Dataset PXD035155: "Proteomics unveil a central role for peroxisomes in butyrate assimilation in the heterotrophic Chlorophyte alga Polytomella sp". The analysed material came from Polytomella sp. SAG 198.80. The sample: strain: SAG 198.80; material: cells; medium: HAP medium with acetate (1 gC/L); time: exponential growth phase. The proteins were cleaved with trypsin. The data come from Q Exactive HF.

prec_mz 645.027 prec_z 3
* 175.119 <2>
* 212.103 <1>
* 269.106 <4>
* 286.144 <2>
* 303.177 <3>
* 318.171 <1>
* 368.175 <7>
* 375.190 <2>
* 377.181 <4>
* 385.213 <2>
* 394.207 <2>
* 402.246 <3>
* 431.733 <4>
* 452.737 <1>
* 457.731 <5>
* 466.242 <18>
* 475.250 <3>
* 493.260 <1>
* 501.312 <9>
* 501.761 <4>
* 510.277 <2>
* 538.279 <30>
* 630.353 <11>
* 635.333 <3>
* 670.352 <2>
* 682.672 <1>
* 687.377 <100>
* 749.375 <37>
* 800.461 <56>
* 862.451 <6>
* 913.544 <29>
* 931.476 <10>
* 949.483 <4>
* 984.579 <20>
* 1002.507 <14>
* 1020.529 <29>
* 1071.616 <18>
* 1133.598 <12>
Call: MHVVAPNLSALIGEVVGAR (confidence 99%)
Elemental formula: C85H145N25O24S
Calculated mass: 1932.0615 Da
Share of listed intensity explained: 93%
Cleavages seen: 15 of 18
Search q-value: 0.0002
Measured neutral mass: 1932.059 Da
Order taken from the database: M1-H2, V4-A5, G17-A18
Marked peaks: y_7+ at 687.377 | y_8+ at 800.461 | b_7+ at 749.375 | b_5+ at 538.279 | y_9+ at 913.544 | b_10+ at 1020.529 | y_10+ at 984.579 | b_9-H2O++ at 466.242 | y_11+ at 1071.616 | b_10-H2O+ at 1002.507 | y_6+ at 630.353 | b_9-H2O+ at 931.476 | y_5+ at 501.312 | b_3+ at 368.175 | b_8+ at 862.451 | b_8++ at 431.733 | b_9+ at 949.483 | b_2+ at 269.106 | b_10-H2O++ at 501.761 | y_4+ at 402.246 | y_3+ at 303.177 | b_9++ at 475.250 | b_6+ at 635.333 | y_7-NH3+ at 670.352 | b_7++ at 375.190 | y_1+ at 175.119 | internal-PN at 212.103 | b_6++ at 318.171